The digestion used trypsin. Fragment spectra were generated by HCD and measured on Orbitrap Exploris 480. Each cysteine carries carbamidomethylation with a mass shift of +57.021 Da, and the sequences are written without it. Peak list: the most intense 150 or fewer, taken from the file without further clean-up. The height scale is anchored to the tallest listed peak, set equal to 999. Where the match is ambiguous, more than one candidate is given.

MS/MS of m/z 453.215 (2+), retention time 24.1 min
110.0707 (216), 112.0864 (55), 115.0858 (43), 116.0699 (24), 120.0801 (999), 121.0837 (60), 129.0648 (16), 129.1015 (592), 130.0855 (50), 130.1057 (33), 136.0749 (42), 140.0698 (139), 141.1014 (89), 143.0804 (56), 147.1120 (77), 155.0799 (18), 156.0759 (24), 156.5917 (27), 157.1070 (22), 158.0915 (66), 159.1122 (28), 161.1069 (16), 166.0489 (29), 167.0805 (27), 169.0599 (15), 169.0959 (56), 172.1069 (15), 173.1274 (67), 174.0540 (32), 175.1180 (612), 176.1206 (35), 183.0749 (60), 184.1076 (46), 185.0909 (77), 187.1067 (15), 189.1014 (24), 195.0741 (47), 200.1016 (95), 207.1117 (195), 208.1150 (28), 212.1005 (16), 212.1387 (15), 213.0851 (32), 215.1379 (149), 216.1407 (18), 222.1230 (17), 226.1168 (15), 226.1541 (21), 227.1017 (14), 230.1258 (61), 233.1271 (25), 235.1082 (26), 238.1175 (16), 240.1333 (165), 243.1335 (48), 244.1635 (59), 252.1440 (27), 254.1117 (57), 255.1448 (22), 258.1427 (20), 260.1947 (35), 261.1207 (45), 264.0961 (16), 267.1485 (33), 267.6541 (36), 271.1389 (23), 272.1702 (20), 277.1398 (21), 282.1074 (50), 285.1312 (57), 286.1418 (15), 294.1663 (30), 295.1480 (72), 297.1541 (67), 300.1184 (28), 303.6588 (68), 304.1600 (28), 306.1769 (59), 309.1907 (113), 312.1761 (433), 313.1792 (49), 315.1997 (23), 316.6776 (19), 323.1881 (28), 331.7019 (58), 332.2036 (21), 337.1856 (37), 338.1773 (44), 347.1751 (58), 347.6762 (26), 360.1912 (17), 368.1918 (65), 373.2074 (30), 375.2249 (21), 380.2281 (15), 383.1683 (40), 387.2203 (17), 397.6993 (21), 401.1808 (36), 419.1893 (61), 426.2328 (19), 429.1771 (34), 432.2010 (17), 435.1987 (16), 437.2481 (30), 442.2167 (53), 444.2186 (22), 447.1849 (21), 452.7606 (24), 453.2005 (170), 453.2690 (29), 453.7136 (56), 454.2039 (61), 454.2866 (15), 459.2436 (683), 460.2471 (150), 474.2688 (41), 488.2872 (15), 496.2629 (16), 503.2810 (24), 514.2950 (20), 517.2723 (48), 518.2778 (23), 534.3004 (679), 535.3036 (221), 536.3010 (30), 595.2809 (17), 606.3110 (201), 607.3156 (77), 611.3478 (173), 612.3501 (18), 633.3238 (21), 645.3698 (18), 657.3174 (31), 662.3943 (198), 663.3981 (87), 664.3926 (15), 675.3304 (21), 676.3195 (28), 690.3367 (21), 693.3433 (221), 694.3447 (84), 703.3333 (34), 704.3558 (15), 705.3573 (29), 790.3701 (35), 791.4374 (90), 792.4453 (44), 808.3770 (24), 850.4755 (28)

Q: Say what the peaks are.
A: 175.1180 -> y1 +R, 312.1761 -> y2 +H, 459.2436 -> y3 +F, 606.3110 -> y4 +F, 303.6588 -> y4(2+), 693.3433 -> y5 +S, 347.1751 -> y5(2+), 397.6993 -> y6(2+) +T, 213.0851 -> b2 +[Gln->pyro-Glu]-QT, 300.1184 -> b3 +S, 447.1849 -> b4 +F, 157.1070 -> y1-H2O, 158.0915 -> y1-NH3, 294.1663 -> y2-H2O, 295.1480 -> y2-NH3, 442.2167 -> y3-NH3, 675.3304 -> y5-H2O, 676.3195 -> y5-NH3, 195.0741 -> b2-H2O, 282.1074 -> b3-H2O, 429.1771 -> b4-H2O, 185.0909 -> a2, 419.1893 -> a4, 207.1117 -> int(SF-CO), 235.1082 -> int(SF), 285.1312 -> int(FH), 432.2010 -> int(FFH), 110.0707 -> Imm-H, 112.0864 -> Imm-R-NH3, 120.0801 -> Imm-F, 121.0837 -> Imm-F isotope, 176.1206 -> y1 isotope, 208.1150 -> int(SF-CO) isotope, 304.1600 -> y4(2+) isotope, 313.1792 -> y2 isotope, 347.6762 -> y5(2+) isotope, 460.2471 -> y3 isotope, 607.3156 -> y4 isotope, 694.3447 -> y5 isotope

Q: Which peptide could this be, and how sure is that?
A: [Gln->pyro-Glu]-QTSFFHR
Match confidence: confident, 99%
Not ruled out: none

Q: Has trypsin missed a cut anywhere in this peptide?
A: No site was missed.

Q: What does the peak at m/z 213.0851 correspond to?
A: m/z 213.0851 is labelled b2, which refers to the first 2 residues (QT), charge 1+.

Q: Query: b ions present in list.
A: b2, b3 and b4.

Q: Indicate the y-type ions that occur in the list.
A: y1, y2, y3, y4, y5 and y6.